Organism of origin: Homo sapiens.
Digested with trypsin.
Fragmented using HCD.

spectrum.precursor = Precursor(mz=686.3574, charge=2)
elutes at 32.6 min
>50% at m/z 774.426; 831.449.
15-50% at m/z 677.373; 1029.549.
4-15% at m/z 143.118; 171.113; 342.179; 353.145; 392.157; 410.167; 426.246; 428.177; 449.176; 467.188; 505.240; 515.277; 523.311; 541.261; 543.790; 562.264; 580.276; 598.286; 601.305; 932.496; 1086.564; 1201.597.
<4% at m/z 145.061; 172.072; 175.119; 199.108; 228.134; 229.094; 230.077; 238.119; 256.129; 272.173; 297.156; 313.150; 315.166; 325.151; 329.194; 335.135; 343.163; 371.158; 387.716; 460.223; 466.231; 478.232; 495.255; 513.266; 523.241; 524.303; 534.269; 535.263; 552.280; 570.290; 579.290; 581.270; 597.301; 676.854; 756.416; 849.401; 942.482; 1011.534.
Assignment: GLN[Deamidated]GPTGPPGPPGPR [very strong, 99%]
Modifications: deamidation on N3; Elemental formula: C60H94N18O19; Monoisotopic mass: 1370.6943 Da; Precursor error: +4.4 ppm; From protein: Collagen alpha-1(X) chain (COL10A1, Q03692); Measured neutral mass: 1370.700 Da; Stretches of unproven order: G1-L2, P9-P11
Fragment assignments: y1 175.12; y2 272.17; y3 329.19; y4 426.25; y7 677.37; y8 774.43; y8²⁺ 387.72; y9 831.45; y10 932.50; y11 1029.55; y11²⁺ 515.28; y12 1086.56; y12²⁺ 543.79; y13 1201.60; y13²⁺ 601.31; b2 171.11; b4 343.16; b6 541.26; b7 598.29; y11-H2O 1011.53; b4-H2O 325.15; b7-H2O 580.28; a2 143.12; a4 315.17; a6 513.27; a7 570.29; internal PT 199.11; internal GPT-H2O 238.12; internal GPT 256.13; internal GPTG 313.15; internal N[Deamidated]GPT 371.16